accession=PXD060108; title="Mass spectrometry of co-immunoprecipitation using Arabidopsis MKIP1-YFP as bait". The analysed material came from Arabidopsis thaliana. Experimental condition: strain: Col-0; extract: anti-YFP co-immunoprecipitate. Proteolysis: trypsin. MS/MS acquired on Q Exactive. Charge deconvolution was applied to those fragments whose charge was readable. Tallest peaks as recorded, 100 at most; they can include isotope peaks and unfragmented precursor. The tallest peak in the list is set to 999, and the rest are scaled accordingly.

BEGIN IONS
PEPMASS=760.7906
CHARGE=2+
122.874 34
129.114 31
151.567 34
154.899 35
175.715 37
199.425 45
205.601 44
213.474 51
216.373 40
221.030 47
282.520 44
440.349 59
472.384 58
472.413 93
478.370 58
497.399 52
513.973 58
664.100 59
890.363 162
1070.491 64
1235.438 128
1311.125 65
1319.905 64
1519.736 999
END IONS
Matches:
  GLDDDDGDGDNNNGK: tentative, 60%
Observed mass: 1519.567 Da
Peak assignments: 890.363 [y9]; 1235.438 [y12]